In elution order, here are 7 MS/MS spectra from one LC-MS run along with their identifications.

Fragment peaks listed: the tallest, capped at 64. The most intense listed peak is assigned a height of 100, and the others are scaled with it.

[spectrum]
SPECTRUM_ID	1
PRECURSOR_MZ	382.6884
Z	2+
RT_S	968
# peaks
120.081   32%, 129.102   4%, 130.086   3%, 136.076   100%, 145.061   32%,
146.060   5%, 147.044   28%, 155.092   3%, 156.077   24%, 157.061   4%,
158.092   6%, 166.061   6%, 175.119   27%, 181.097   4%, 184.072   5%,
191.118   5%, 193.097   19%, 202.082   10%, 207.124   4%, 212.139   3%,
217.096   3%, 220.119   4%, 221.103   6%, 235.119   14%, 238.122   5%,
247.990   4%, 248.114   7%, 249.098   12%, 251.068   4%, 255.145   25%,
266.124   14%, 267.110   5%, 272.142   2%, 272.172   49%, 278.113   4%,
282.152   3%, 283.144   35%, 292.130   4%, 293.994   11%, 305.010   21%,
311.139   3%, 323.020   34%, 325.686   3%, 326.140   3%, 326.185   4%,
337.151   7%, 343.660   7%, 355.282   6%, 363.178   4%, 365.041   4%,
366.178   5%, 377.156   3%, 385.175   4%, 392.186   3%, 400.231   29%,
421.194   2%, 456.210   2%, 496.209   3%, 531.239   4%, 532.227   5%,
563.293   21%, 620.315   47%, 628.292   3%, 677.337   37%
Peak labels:
| m/z | ion |
|---|---|
| 136.076 | imm. Y |
| 145.061 | b2 |
| 158.092 | y1-NH3 |
| 175.119 | y1 |
| 184.072 | b3-H2O |
| 202.082 | b3 |
| 255.145 | y2-NH3 |
| 272.172 | y2 |
| 278.113 | int(GGY) |
| 282.152 | y4(2+) |
| 292.130 | int(YQ) |
| 400.231 | y3 |
| 563.293 | y4 |
| 620.315 | y5 |
| 677.337 | y6 |
Possible peptides:
1) SGGYQPR (0.99)
Calculated monoisotopic mass: 763.3613 Da
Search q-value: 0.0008
Neutral mass: 763.362 Da

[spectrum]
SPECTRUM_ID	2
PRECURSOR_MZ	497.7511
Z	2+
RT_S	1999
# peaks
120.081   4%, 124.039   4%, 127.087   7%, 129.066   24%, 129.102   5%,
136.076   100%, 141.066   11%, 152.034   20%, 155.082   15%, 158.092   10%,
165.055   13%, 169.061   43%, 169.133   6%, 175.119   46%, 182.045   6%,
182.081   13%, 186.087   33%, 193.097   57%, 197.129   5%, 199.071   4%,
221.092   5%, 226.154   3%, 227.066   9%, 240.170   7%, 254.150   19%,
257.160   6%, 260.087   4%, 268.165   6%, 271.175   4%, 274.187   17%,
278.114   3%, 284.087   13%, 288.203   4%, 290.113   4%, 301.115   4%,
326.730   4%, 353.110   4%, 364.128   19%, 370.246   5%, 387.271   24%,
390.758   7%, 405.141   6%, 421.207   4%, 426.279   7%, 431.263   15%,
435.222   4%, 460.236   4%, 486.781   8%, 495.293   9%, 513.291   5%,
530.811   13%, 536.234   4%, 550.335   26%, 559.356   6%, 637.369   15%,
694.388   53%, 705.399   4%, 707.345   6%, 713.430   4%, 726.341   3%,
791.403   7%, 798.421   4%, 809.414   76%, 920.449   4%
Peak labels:
| m/z | ion |
|---|---|
| 136.076 | imm. Y |
| 158.092 | a2 |
| 169.061 | b2-NH3 |
| 175.119 | y1 |
| 186.087 | b2 |
| 257.160 | y2-NH3 |
| 260.087 | int(DGS) |
| 274.187 | y2 |
| 284.087 | b3-NH3 |
| 301.115 | b3 |
| 370.246 | y3-NH3 |
| 387.271 | y3 |
| 421.207 | int(GSYL) |
| 460.236 | y8-H2O(2+) |
| 550.335 | y4 |
| 637.369 | y5 |
| 694.388 | y6 |
| 791.403 | y7-H2O |
| 809.414 | y7 |
| 920.449 | y8-NH3 |
Possible peptides:
1) GQDGSYLVR (0.99)
Calculated monoisotopic mass: 993.4880 Da
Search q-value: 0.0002
Neutral mass: 993.488 Da

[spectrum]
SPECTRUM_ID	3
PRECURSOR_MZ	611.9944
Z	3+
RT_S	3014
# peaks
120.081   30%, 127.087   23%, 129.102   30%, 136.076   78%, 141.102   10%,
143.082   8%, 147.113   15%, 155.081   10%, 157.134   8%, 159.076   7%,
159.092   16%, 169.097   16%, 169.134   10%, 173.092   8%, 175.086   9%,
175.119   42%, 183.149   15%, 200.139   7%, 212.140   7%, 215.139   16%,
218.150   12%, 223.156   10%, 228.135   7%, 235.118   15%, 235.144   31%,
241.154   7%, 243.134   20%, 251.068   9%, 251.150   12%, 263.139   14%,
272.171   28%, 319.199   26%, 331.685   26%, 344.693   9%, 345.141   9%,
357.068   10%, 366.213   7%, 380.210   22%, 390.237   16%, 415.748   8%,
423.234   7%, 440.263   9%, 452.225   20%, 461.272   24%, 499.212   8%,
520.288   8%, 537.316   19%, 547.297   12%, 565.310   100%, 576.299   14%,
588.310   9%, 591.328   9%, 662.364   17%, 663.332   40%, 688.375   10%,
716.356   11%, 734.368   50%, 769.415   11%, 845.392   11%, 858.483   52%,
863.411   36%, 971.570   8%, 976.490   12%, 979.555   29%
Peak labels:
| m/z | ion |
|---|---|
| 129.102 | y1-H2O |
| 143.082 | b2 |
| 147.113 | y1 |
| 155.081 | int(AT-H2O) |
| 159.076 | int(AS) |
| 173.092 | int(AT) |
| 200.139 | y2-H2O |
| 215.139 | int(IE-CO) |
| 218.150 | y2 |
| 223.156 | int(HL-CO) |
| 243.134 | int(IE) |
| 251.150 | int(HL) |
| 319.199 | y3 |
| 331.685 | b7(2+) |
| 345.141 | int(ASDA) |
| 380.210 | b8(2+) |
| 390.237 | y4 |
| 423.234 | int(ATHL) |
| 452.225 | b5 |
| 461.272 | y5 |
| 537.316 | a6 |
| 547.297 | b6-H2O |
| 565.310 | b6 |
| 576.299 | y6 |
| 662.364 | b7 |
| 663.332 | y7 |
| 716.356 | y8-H2O |
| 734.368 | y8 |
| 845.392 | y9-H2O |
| 858.483 | b9 |
| 863.411 | y9 |
| 971.570 | b10 |
| 976.490 | y10 |
Possible peptides:
1) AAATHLPPVIEASDAATAK (0.99)
Calculated monoisotopic mass: 1832.9632 Da
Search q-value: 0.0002
Neutral mass: 1832.961 Da

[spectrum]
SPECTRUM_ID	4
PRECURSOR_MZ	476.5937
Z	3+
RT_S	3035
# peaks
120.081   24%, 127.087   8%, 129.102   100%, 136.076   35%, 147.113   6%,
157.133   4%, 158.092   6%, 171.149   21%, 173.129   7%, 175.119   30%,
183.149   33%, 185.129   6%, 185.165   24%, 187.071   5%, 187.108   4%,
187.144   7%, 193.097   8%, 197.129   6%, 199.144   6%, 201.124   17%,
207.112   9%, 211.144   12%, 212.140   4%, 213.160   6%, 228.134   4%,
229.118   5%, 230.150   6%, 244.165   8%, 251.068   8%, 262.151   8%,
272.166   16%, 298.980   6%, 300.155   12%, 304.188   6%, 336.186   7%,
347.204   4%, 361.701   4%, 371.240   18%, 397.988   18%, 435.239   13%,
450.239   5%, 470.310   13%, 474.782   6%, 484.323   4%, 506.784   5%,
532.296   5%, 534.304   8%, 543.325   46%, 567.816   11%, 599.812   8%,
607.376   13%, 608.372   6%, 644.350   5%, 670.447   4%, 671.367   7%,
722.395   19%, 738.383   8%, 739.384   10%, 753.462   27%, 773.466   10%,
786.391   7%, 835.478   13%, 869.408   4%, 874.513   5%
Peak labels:
| m/z | ion |
|---|---|
| 158.092 | y1-NH3 |
| 175.119 | y1 |
| 212.140 | b2-H2O |
| 230.150 | b2 |
| 304.188 | y5-CH4SO(2+) |
| 336.186 | y5(2+) |
| 371.240 | y3-CH4SO |
| 435.239 | y3 |
| 450.239 | y7(2+) |
| 470.310 | y4-CH4SO |
| 474.782 | y8-CH4SO(2+) |
| 506.784 | y8(2+) |
| 534.304 | y4 |
| 567.816 | y10-CH4SO(2+) |
| 599.812 | y10(2+) |
| 671.367 | y5 |
| 722.395 | y6-CH4SO |
| 786.391 | y6 |
| 835.478 | y7-CH4SO |
Possible peptides:
1) TKADILDHVLM(ox)R (0.90)
Calculated monoisotopic mass: 1426.7602 Da
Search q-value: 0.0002
Neutral mass: 1426.759 Da

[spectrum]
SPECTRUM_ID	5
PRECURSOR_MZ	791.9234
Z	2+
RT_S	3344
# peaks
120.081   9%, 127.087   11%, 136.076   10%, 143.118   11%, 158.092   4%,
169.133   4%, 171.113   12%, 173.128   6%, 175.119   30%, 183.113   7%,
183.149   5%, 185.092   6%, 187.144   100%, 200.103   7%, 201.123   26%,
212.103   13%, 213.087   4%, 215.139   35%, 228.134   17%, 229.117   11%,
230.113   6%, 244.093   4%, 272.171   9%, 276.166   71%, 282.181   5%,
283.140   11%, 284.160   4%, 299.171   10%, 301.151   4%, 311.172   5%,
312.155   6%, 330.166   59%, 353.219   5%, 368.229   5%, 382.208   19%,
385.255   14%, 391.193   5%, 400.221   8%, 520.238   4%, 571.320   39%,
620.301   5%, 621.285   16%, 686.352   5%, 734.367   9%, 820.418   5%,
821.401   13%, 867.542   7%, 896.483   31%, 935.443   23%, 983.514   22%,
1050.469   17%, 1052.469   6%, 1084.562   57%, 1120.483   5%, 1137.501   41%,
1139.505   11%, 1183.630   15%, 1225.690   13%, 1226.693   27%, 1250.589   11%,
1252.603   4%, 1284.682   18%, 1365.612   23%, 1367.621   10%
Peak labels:
| m/z | ion |
|---|---|
| 143.118 | a2 |
| 158.092 | y1-NH3 |
| 171.113 | b2 |
| 175.119 | y1 |
| 283.140 | int(AQT-H2O) |
| 299.171 | b3 |
| 301.151 | int(AQT) |
| 368.229 | y3-NH3 |
| 382.208 | b4-H2O |
| 385.255 | y3 |
| 400.221 | b4 |
| 571.320 | y5 |
| 686.352 | y6 |
| 896.483 | y8 |
| 983.514 | y9 |
| 1084.562 | y10 |
| 1183.630 | y11 |
| 1284.682 | y12 |
Possible peptides:
1) VAQTVTSPLDGEPIR (0.99)
Calculated monoisotopic mass: 1581.8362 Da
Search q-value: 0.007
Neutral mass: 1581.832 Da

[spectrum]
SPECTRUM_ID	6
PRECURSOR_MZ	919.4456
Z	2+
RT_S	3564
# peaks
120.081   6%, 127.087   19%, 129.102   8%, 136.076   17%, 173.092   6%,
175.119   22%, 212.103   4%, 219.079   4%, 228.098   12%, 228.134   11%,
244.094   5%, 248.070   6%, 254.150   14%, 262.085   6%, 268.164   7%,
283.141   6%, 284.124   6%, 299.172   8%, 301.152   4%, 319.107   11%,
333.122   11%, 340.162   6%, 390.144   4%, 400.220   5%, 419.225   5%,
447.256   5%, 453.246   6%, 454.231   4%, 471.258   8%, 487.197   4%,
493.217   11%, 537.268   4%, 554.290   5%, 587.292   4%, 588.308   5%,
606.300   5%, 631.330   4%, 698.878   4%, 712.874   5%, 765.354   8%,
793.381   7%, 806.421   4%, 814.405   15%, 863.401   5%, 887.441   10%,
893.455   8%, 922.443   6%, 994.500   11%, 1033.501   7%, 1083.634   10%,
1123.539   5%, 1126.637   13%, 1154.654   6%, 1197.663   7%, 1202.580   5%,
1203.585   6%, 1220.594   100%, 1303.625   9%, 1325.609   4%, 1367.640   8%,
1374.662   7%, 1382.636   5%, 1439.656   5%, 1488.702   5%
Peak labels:
| m/z | ion |
|---|---|
| 173.092 | b2 |
| 175.119 | y1 |
| 268.164 | b3-H2O |
| 299.172 | int(INA) |
| 319.107 | int(SQC) |
| 333.122 | int(NAM[+15.9949]) |
| 400.220 | b4 |
| 453.246 | b5-H2O |
| 454.231 | b5-NH3 |
| 471.258 | b5 |
| 493.217 | y4 |
| 554.290 | b6-CH4SO |
| 606.300 | y5 |
| 806.421 | y7 |
| 887.441 | precursor-CH4SO(2+) |
| 893.455 | y8 |
| 994.500 | y9 |
| 1123.539 | y10 |
| 1202.580 | y11-H2O |
| 1203.585 | y11-NH3 |
| 1220.594 | y11 |
| 1303.625 | y12-CH4SO |
| 1367.640 | y12 |
| 1374.662 | y13-CH4SO |
Possible peptides:
1) ATINAM[+15.9949]PETSSLLSQCR (0.90)
Neutral mass: 1836.877 Da

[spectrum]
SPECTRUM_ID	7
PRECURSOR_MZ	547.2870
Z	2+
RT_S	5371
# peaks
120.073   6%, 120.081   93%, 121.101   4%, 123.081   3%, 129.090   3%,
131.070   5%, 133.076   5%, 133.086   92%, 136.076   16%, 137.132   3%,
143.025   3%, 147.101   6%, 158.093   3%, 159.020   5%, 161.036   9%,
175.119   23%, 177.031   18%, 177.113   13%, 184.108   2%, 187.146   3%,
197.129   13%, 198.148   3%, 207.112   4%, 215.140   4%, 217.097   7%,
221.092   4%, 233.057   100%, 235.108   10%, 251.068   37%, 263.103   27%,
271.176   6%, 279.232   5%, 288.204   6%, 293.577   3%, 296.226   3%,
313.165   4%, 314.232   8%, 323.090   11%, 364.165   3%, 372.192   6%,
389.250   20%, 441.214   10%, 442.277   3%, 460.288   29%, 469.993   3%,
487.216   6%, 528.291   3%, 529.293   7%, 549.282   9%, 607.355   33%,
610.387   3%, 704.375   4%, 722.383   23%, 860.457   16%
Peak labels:
| m/z | ion |
|---|---|
| 120.081 | imm. F |
| 158.093 | y1-NH3 |
| 175.119 | y1 |
| 197.129 | a2 |
| 207.112 | b2-H2O |
| 271.176 | y2-NH3 |
| 288.204 | y2 |
| 372.192 | b3 |
| 389.250 | y3 |
| 442.277 | y4-H2O |
| 460.288 | y4 |
| 487.216 | b4 |
| 607.355 | y5 |
| 704.375 | y6-H2O |
| 722.383 | y6 |
Possible peptides:
1) (pyro)-QLFDFATLR (0.99)
Calculated monoisotopic mass: 1092.5604 Da
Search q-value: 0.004
Neutral mass: 1092.559 Da

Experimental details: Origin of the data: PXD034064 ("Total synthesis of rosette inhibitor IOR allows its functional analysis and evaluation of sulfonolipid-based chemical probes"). Digestion was done with trypsin.